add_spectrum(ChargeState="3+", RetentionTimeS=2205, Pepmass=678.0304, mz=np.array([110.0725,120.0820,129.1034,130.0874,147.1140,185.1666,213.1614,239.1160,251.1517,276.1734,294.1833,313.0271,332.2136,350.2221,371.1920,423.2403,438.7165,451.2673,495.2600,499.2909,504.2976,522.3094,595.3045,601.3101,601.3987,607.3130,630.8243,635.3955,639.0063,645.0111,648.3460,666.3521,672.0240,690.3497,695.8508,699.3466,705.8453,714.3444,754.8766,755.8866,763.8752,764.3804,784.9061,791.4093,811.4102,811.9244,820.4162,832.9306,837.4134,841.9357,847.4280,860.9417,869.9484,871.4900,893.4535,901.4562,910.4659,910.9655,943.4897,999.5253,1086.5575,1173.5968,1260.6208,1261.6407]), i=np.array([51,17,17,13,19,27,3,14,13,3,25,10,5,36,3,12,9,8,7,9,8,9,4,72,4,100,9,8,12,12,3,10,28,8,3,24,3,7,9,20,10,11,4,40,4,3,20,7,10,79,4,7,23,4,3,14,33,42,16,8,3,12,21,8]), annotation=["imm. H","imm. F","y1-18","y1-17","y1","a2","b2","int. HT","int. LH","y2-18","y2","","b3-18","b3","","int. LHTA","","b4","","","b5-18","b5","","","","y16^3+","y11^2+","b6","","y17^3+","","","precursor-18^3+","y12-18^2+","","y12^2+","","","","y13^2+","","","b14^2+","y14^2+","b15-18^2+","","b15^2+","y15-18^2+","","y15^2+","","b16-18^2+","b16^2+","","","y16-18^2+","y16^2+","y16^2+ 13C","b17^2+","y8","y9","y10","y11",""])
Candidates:
#1 VLHTALHSSSSYREAVFK, probability 99%
PTMs: none | Elemental formula: C91H142N26O27 | Theoretical neutral mass: 2031.0538 Da | Mass error: +7.7 ppm | Cleavages seen: 14 of 17 | Source protein: Ubiquitin-like protein 7 (UBL7, Q96S82) | Position in protein: 115-132 | Organism: Homo sapiens | Order not fixed by the main ion series: S11-E14

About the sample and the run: The analysed material came from Homo sapiens. Protease: trypsin. Peptides were fragmented with HCD.